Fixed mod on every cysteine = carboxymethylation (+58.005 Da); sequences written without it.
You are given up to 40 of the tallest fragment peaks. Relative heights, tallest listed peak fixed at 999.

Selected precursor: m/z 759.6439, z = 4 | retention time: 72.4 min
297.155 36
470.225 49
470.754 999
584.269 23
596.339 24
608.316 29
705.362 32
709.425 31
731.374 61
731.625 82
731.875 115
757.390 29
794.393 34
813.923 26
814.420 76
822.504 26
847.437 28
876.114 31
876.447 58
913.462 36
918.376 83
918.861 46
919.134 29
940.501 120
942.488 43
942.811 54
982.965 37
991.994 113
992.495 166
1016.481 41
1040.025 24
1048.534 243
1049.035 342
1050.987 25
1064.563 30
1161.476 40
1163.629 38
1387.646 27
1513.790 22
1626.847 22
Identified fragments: 940.501: y7; 470.754: y7++; 705.362: y12++; 1050.987: y18++; 876.114: y23+++; 731.374: y26++++ +PAQ; 596.339: b6; 709.425: b7 +I; 822.504: b8 +L; 1626.847: b15; 813.923: b15++; 1048.534: b20++; 1040.025: b20-NH3++; 297.155: int PAQ; 470.225: int PTGVD; 608.316: int PRPEQ; 794.393: int PRPEQW; 731.625: y26++++ M+1; 731.875: y26++++ M+2; 876.447: y23+++ M+1; 1049.035: b20++ M+1
ID: IPAQSVILLHACAHNPTGVDPRPEQWK
Probability: 90%
Formula: C135H211N39O39S
Mass error: +0.6 ppm
Share of listed intensity explained: 72%
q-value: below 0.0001
Measured neutral mass: 3034.546 Da
Residues the ladder does not order: P2-Q4, S5-V6, H10-N15, P16-D20, P21-K27

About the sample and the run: Source species: Sus scrofa. Conditions of this sample: material: vocal fold; treatment: native (not decellularized). The peptides come from proteins digested with trypsin. Mass spectrometer: Orbitrap Fusion.